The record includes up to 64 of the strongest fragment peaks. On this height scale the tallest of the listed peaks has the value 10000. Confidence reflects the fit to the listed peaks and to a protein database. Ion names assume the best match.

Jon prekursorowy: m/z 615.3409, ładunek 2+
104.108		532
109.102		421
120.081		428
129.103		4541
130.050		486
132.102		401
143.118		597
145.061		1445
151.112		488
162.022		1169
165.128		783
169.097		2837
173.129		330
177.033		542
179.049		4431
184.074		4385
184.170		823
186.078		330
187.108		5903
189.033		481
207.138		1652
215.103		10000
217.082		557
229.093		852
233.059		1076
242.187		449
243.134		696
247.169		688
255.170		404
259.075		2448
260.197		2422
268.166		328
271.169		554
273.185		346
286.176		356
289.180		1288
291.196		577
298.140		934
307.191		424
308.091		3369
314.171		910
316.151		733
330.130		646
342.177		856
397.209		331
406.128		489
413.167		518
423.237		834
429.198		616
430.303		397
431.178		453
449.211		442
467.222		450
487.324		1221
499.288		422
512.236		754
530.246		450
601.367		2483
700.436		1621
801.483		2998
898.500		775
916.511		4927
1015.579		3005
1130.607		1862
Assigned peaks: y1 +L (132.102), y2 +K (260.197), y4 +GL (430.303), y5 +G (487.324), y6 +N (601.367), y7 +V (700.436), y8 +T (801.483), y9 +D (916.511), y10 +V (1015.579), y11 +D (1130.607), b2 +VD (215.103), b3 +V (314.171), b4 +D (429.198), b5 +T (530.246), y2-H2O (242.187), y9-H2O (898.500), y10-H2O^2+ (499.288), b5-H2O (512.236), a2 (187.108), a3 (286.176), int(DT) (217.082), int(NGG) (229.093), int(VDT-H2O) (298.140), int(VDT) (316.151), int(DVD) (330.130), int(NGGL) (342.177), int(DVDT) (431.178)
Candidate: VDVDTVNGGLKL (confidence 99%)
PTMs: none; Chemical formula: C53H92N14O19; Monoisotopic mass: 1228.6663 Da; Bond coverage: 10 of 11; Measured neutral mass: 1228.667 Da; Order not fixed by the main ion series: G9-L10

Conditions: Source species: Mus musculus. Experimental condition: material: liver; strain: C57BL/KS; genotype: Lepr db/+; health: lean control; time: age 15 weeks. The peptides were not produced by a protease digestion step. Fragmented by HCD.